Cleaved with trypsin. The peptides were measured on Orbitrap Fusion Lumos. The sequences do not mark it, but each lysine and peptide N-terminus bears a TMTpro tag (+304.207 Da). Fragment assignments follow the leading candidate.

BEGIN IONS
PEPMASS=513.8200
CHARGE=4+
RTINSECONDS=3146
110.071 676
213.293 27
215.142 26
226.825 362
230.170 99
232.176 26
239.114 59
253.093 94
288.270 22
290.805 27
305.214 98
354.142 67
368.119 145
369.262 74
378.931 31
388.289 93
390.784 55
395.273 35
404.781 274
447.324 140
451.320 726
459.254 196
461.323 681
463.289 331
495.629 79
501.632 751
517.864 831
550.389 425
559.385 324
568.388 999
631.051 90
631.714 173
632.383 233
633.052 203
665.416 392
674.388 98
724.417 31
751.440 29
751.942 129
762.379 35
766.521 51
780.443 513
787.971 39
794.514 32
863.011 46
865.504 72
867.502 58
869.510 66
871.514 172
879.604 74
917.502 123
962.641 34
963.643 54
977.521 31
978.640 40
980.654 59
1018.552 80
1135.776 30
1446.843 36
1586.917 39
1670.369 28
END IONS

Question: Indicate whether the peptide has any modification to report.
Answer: No, none.

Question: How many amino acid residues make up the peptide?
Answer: Length: 10 residues.

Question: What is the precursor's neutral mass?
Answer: (m/z − 1.00728) × 4 = 2051.251 Da.

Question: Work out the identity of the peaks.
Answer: 451.320 [y1 +K], 550.389 [y2 +V], 665.416 [y3 +D], 780.443 [y4 +D], 917.502 [y5 +H], 459.254 [y5(2+)], 1018.552 [y6 +T], 369.262 [b1(2+) +K], 404.781 [b2(2+) +A], 461.323 [b3(2+) +L], 517.864 [b4(2+) +L], 1135.776 [b5 +T], 568.388 [b5(2+)], 463.289 [b7(3+) +HD], 751.942 [b8(2+) +D], 501.632 [b8(3+)], 559.385 [b5-18(2+)], 239.114 [int. TH], 253.093 [int. HD], 354.142 [int. THD], 368.119 [int. HDD], 110.071 [imm. H], 305.214 [tag ion]

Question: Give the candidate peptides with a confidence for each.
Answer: KALLTHDDVK
Probability: 0.99

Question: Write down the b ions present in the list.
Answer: b1, b2, b3, b4, b5, b7 and b8.

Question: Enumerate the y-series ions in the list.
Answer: y1, y2, y3, y4, y5 and y6.

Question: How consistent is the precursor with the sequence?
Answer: The deviation from the calculated m/z of 513.8213 is -2.5 ppm.

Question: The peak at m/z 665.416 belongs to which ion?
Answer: m/z 665.416 is identified as y3, representing the last 3 residues (DVK), charge 1+.